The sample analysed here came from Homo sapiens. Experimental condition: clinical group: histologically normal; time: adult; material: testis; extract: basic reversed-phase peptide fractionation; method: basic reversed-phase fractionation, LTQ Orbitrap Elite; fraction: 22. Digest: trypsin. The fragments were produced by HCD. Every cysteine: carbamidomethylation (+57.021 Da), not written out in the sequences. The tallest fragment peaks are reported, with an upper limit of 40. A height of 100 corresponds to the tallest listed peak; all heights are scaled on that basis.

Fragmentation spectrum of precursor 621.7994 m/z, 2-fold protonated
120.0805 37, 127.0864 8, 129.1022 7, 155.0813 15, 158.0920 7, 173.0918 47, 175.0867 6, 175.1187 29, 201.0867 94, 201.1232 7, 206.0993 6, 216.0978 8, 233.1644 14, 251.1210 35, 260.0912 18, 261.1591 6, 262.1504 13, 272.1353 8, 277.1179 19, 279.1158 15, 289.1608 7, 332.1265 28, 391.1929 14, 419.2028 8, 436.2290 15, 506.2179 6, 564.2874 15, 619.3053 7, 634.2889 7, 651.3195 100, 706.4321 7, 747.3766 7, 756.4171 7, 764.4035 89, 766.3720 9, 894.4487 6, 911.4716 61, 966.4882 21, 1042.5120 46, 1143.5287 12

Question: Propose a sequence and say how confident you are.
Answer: AEMFLSQFNR
Match confidence: 99%

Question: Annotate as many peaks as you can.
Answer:
- 175.1187: y1
- 289.1608: y2
- 436.2290: y3
- 564.2874: y4
- 651.3195: y5
- 764.4035: y6
- 911.4716: y7
- 1042.5120: y8
- 201.0867: b2
- 332.1265: b3
- 158.0920: y1-NH3
- 272.1353: y2-NH3
- 419.2028: y3-NH3
- 634.2889: y5-NH3
- 747.3766: y6-NH3
- 894.4487: y7-NH3
- 173.0918: a2
- 201.1232: int LS
- 216.0978: int SQ
- 233.1644: int FL-CO
- 251.1210: int MF-CO
- 261.1591: int FL
- 279.1158: int MF
- 120.0805: Imm-F

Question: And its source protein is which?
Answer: Meiosis-specific coiled-coil domain-containing protein MEIOC (MEIOC, A2RUB1), residues 309 to 318.

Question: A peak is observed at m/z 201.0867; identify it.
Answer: The peak at m/z 201.0867 comes from b2, that is, the first 2 residues (AE), charge 1+.